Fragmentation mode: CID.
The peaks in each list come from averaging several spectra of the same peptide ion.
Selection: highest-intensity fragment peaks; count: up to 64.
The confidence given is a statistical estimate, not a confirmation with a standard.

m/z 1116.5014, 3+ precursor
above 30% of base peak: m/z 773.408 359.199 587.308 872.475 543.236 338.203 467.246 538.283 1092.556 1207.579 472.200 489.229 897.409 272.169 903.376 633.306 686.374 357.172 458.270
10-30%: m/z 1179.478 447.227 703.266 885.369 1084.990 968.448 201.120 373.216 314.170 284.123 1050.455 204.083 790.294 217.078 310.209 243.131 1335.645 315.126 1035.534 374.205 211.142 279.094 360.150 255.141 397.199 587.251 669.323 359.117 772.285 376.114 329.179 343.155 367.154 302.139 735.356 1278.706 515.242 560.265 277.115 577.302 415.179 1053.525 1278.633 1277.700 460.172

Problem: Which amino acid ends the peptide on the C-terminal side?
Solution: R, arginine.

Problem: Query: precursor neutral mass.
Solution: Mass (neutral) 3346.482 Da, computed as (m/z − 1.00728) × 3.

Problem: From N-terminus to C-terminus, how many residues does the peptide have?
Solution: The peptide is 30 residues long.

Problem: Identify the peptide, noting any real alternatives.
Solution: DIQDAC[+57.0215]SLFEPIYDETDGADGYVSVEVSPR
Chance of being right: 99%

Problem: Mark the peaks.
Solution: y7 = 773.408 | y3 = 359.199 | y5 = 587.308 | y8 = 872.475 | b5 = 543.236 | y10 = 1092.556 | y11 = 1207.579 | b4 = 472.200 | PIYD internal = 489.229 | y2 = 272.169 | b8 = 903.376 | y6 = 686.374 | b3 = 357.172 | y4 = 458.270 | b10 = 1179.478 | b6 = 703.266 | b8-18 = 885.369 | y20^2 = 1084.990 | a2 = 201.120 | b9 = 1050.455 | b7 = 790.294 | TD internal = 217.078 | y13 = 1335.645 | QDA internal = 315.126 | y9 = 1035.534 | PIY internal = 374.205 | PI internal = 211.142 | YD internal = 279.094 | y2-17 = 255.141 | DGAD internal = 359.117 | b7-18 = 772.285 | a3 = 329.179 | a5 = 515.242 | FE internal = 277.115 | y12 = 1278.633